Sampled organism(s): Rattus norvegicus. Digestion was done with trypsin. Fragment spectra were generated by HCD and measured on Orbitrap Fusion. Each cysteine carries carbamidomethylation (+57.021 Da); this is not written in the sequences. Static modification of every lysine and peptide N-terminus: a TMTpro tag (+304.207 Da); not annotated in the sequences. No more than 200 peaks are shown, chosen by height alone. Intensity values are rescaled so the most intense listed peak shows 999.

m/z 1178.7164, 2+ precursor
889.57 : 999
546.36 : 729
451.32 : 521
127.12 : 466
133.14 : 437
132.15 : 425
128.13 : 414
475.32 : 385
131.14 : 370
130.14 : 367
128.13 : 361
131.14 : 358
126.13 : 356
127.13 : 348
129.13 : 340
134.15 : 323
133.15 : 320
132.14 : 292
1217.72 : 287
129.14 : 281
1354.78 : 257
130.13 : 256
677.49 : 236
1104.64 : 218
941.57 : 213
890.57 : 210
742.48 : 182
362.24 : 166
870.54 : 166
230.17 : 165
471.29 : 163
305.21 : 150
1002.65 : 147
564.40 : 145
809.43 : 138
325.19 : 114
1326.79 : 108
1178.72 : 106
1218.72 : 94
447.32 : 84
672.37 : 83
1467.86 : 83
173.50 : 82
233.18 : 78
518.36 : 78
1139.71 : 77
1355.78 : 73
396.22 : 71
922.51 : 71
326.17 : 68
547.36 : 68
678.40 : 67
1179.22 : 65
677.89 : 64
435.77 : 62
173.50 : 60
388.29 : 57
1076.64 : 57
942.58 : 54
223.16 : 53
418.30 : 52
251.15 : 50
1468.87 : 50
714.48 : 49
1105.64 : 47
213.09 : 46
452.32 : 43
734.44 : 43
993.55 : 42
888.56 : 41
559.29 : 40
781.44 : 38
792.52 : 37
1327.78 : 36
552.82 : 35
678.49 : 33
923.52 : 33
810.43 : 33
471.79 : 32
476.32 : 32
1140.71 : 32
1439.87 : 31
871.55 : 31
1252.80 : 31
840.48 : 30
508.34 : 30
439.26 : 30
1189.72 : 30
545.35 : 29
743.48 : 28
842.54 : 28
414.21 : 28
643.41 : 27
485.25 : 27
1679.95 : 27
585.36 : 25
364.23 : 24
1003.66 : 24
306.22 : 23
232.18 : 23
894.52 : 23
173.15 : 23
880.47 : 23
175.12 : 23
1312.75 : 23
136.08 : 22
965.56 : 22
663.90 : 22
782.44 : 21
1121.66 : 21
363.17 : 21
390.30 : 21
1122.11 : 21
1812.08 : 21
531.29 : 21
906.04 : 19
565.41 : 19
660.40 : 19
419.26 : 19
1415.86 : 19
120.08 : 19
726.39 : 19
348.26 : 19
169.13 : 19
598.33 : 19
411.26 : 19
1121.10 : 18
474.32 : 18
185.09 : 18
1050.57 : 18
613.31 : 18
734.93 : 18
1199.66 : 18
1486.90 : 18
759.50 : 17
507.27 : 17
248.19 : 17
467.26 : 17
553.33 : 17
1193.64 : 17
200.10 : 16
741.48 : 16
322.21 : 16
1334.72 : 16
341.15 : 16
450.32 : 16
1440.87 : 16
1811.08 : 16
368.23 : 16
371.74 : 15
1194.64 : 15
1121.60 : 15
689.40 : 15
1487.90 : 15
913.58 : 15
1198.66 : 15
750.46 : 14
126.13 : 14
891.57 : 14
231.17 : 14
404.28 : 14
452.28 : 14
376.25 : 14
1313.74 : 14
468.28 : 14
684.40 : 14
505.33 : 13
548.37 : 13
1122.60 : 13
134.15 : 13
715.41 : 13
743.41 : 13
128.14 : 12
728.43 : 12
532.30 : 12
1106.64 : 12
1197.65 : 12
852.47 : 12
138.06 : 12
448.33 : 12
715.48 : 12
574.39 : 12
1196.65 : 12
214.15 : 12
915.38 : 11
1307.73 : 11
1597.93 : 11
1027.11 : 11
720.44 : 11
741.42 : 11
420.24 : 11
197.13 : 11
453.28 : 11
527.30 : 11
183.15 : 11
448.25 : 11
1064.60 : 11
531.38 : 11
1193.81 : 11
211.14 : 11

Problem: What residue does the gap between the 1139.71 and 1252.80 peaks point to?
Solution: The peaks are 113.09 apart, matching leucine or isoleucine (L/I) with residue mass 113.08.

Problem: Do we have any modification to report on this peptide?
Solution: The answer is no.

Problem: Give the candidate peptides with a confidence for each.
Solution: GLAPVQAYLHIPDIIK (prob. 99%)

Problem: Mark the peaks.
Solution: 889.57 -> y5 | 546.36 -> b3 | 451.32 -> y1 | 127.12 -> tag reporter | 133.14 -> tag reporter | 132.15 -> tag reporter | 128.13 -> tag reporter | 475.32 -> b2 | 131.14 -> tag reporter | 130.14 -> tag reporter | 128.13 -> tag reporter | 131.14 -> tag reporter | 126.13 -> tag reporter | 127.13 -> tag reporter | 129.13 -> tag reporter | 134.15 -> tag reporter | 133.15 -> tag reporter | 132.14 -> tag reporter | 1217.72 -> b9 | 129.14 -> tag reporter | 1354.78 -> b10 | 130.13 -> tag reporter | 677.49 -> y3 | 1104.64 -> b8 | 941.57 -> b7 | 890.57 -> y5 M+1 | 742.48 -> b5 | 362.24 -> b1 | 870.54 -> b6 | 305.21 -> tag ion | 1002.65 -> y6 | 564.40 -> y2 | 325.19 -> PVQ internal | 1326.79 -> a10 | 1178.72 -> prec 2+ | 1218.72 -> b9 M+1 | 447.32 -> a2 | 672.37 -> PVQAYL internal | 1467.86 -> b11 | 518.36 -> a3 | 1139.71 -> y7 | 1355.78 -> b10 M+1 | 396.22 -> APVQ internal | 326.17 -> IPD internal | 547.36 -> b3 M+1 | 678.40 -> b10 2+ M+1 | 1179.22 -> prec 2+ M+1 | 677.89 -> b10 2+ | 1076.64 -> a8 | 942.58 -> b7 M+1 | 223.16 -> LH-CO internal | 251.15 -> LH internal | 1468.87 -> b11 M+1 | 714.48 -> a5 | 1105.64 -> b8 M+1 | 213.09 -> PD internal | 452.32 -> y1 M+1 | 734.44 -> b11 2+ | 559.29 -> PVQAY internal | 792.52 -> y4 | 1327.78 -> a10 M+1 | 678.49 -> y3 M+1 | 476.32 -> b2 M+1 | 1140.71 -> y7 M+1 | 1439.87 -> a11 | 871.55 -> y5-H2O | 1252.80 -> y8 | 840.48 -> b13 2+ | 439.26 -> IPDI internal | 1189.72 -> a9 | 743.48 -> b5 M+1 | 842.54 -> a6 | 414.21 -> YLH internal | 643.41 -> b4 | 485.25 -> AYLH internal | 1679.95 -> b13 | 364.23 -> LHI internal | 1003.66 -> y6 M+1 | 306.22 -> tag ion M+1 | 136.08 -> imm. Y | 363.17 -> QAY internal | 1812.08 -> y13 M+1 | 906.04 -> y13 2+ | 565.41 -> y2 M+1 | 1415.86 -> y9 | 169.13 -> PV-CO internal | 185.09 -> PD-CO internal | 734.93 -> b11 2+ M+1 | 1486.90 -> y10 | 200.10 -> QA internal | 1440.87 -> a11 M+1 | 1811.08 -> y13 | 1487.90 -> y10 M+1 | 913.58 -> a7 | 126.13 -> tag reporter | 891.57 -> y5 M+2 | 134.15 -> tag reporter | 128.14 -> tag reporter | 1106.64 -> b8 M+2 | 448.33 -> a2 M+1 | 715.48 -> a5 M+1 | 1597.93 -> y11-NH3 | 197.13 -> PV internal | 527.30 -> YLHI internal | 183.15 -> IP-CO internal | 211.14 -> IP internal

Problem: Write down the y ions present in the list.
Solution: y1, y2, y3, y4, y5, y6, y7, y8, y9, y10 and y13.